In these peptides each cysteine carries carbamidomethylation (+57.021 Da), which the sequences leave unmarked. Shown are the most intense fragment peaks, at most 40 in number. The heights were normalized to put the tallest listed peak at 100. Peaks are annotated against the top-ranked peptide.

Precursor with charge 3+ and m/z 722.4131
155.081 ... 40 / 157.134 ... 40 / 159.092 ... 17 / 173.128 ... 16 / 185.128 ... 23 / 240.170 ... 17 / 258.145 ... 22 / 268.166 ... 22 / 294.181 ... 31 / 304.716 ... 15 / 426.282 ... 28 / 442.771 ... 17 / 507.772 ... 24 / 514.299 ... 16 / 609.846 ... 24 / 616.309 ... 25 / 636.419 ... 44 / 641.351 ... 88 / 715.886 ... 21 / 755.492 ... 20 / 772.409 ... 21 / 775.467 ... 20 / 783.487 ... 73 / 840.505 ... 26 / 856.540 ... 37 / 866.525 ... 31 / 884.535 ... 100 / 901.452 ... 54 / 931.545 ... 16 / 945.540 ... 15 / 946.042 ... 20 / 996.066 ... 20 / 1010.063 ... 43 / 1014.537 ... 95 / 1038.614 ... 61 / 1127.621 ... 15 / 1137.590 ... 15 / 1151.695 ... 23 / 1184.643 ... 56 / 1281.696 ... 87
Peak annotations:
* 616.309 = y5+
* 772.409 = y6+ +R
* 901.452 = y7+ +E
* 1014.537 = y8+ +I
* 507.772 = y8++
* 1127.621 = y9+ +I
* 1184.643 = y10+ +G
* 1281.696 = y11+ +P
* 641.351 = y11++
* 426.282 = b4+
* 636.419 = b6+ +PI
* 783.487 = b7+ +F
* 884.535 = b8+ +T
* 442.771 = b8++
* 1038.614 = b10+ +PG
* 1151.695 = b11+ +I
* 775.467 = b14++ +IER
* 945.540 = b17++ +PGW
* 1010.063 = b18++ +E
* 258.145 = y2-H2O+
* 996.066 = y17-H2O++
* 866.525 = b8-H2O+
* 755.492 = a7+
* 856.540 = a8+
* 155.081 = int(PG)
* 268.166 = int(PGI)
* 159.092 = W immonium
* 946.042 = b17++ iso1
Proposed sequence: VGIRPIFTPGIIERPGWEK
Reliability: confident
Runners-up: none found
Modifications: none
Formula: C102H161N27O25
Calculated mass: 2164.2157 Da
Mass error: +0.8 ppm
Intensity explained: 81%
Bonds covered: 12 of 18
Protein's organism: Coprothermobacter proteolyticus
Residues whose order the peaks leave open: V1-R4, P5-I6, P15-W17

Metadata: Sample details: organism: SEM1b microbial consortium (Ruminiclostridium thermocellum, Coprothermobacter proteolyticus, Methanothermobacter thermautotrophicus and others); material: cells from culture; medium: spruce cellulose medium; time: 23 h. The proteins underwent trypsin digestion. Acquisition details: instrument Q Exactive, fragmentation HCD.